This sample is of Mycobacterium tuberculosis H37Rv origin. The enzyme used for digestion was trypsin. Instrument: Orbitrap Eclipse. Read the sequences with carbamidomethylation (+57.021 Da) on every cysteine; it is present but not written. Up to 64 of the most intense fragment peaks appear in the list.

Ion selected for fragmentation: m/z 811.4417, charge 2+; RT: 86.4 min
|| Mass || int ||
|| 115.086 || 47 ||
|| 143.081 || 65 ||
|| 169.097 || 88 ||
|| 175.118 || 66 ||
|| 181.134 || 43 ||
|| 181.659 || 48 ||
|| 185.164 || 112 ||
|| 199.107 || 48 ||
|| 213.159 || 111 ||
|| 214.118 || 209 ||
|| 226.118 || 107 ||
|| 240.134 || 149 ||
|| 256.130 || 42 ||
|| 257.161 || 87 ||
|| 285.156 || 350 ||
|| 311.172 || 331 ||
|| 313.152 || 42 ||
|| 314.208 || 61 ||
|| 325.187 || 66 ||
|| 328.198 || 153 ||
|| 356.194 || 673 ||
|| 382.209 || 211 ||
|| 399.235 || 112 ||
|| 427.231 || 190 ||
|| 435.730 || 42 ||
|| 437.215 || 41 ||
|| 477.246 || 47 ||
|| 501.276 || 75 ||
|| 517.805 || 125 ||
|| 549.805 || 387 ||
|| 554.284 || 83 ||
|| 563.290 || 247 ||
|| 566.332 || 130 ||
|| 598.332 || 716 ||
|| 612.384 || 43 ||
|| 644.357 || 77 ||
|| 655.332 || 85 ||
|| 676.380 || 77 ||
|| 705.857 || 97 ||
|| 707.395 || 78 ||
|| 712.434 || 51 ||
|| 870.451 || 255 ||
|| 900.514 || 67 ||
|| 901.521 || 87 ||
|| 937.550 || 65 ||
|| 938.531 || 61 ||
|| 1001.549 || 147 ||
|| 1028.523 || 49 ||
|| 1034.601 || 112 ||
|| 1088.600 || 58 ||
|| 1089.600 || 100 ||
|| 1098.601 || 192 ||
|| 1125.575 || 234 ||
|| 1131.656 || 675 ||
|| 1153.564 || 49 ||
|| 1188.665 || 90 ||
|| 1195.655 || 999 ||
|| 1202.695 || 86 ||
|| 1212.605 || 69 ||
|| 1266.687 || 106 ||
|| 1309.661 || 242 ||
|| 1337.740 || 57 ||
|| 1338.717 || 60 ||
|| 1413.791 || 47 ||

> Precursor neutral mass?
A neutral mass of 1620.869 Da follows from (m/z − 1.00728) × 2.

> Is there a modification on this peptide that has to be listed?
Yes. What should be reported: oxidation on M13.

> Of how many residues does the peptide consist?
17 residues in total.

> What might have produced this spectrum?
AAAAAAPPPLDVM(+15.99)AALR, probability 0.99

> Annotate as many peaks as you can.
a2 at 115.09, b2 at 143.08, internal-AP at 169.10, y1 at 175.12, b3 at 214.12, internal-AAP at 240.13, a4 at 257.16, b4 at 285.16, internal-AAAP at 311.17, a5 at 328.20, b5 at 356.19, a6 at 399.24, b6 at 427.23, y9(2+) at 501.28, y10-CH4SO(2+) at 517.81, y10(2+) at 549.81, y11-CH4SO(2+) at 566.33, y11(2+) at 598.33, y6-CH4SO at 612.38, y6 at 676.38, y9-CH4SO at 937.55, y9 at 1001.55, y10-CH4SO at 1034.60, y10 at 1098.60, y11-CH4SO at 1131.66, y11 at 1195.66, y12-CH4SO at 1202.70, y12 at 1266.69, y13 at 1337.74

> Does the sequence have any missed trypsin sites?
None.

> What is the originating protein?
Indole-3-glycerol phosphate synthase (trpC, P9WFX7), residues 32 to 48.

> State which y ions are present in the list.
y1, y6, y9, y10, y11, y12 and y13.